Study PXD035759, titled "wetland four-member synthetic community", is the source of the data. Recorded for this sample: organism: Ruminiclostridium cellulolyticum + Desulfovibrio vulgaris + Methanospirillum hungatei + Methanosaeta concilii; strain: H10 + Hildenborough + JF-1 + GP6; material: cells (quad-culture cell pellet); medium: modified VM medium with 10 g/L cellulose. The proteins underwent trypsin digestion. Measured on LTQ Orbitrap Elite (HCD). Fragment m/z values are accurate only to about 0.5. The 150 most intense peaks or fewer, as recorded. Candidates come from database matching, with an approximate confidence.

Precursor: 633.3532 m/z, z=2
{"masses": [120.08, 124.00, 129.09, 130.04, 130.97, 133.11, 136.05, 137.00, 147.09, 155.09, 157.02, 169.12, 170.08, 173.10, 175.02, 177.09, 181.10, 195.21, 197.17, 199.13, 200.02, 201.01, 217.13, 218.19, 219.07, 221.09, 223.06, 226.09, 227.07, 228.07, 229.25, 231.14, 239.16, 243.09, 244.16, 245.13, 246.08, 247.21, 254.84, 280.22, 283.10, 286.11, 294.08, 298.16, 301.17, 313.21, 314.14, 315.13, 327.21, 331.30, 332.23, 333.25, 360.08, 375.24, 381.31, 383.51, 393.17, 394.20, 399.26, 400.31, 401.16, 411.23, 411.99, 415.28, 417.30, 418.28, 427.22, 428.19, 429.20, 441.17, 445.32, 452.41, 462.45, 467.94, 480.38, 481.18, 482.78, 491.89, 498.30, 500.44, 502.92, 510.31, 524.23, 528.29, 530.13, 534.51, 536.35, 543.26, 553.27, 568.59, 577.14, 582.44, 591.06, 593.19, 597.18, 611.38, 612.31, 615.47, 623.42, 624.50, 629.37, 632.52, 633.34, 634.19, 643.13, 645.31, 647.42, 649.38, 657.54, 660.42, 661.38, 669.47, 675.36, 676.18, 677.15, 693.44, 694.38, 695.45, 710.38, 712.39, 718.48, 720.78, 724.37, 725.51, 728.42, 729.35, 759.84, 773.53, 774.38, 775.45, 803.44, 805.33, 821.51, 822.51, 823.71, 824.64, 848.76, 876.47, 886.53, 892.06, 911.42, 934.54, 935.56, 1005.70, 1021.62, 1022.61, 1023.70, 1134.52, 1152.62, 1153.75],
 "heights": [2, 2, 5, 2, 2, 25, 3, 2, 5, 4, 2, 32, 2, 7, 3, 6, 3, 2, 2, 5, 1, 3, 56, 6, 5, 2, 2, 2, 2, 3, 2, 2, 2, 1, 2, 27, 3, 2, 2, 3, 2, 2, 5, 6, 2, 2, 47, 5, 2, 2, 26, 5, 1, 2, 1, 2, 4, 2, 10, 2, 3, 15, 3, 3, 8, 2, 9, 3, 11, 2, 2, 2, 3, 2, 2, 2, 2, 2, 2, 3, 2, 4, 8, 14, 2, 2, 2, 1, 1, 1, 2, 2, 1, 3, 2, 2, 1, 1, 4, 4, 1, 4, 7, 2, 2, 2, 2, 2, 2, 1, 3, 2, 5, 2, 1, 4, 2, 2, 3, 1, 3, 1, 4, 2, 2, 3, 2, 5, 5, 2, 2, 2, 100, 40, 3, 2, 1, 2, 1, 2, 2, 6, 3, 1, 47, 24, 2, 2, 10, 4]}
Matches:
1. IMSIPTVMVFK (99%)
Modified residues: none | Monoisotopic mass: 1264.6923 Da | Precursor mass error: -0.4 ppm | Intensity explained: 52% | Backbone bonds with an ion: 7 of 10 | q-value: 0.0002 | Protein: Thioredoxin (Ccel_2211, B8I4P9) | Position in protein: 73-83 | Organism: Ruminiclostridium cellulolyticum | Observed mass: 1264.692 Da | Order not shown by the fragments: P5-T6, V7-M8, V9-F10
Matched peaks: y1-H2O at 129.09; y1 at 147.09; a2 at 217.13; b2 at 245.13; b3-H2O at 314.14; b3 at 332.23; y3 at 393.17; y7^2 at 411.23; a4 at 417.30; b4-H2O at 427.22; b4-H2O isotope at 428.19; y5 at 623.42; y7 at 821.51; y7 isotope at 822.51; y8 at 934.54; y8 isotope at 935.56; y9 at 1021.62; y9 isotope at 1022.61; y10 at 1152.62; y10 isotope at 1153.75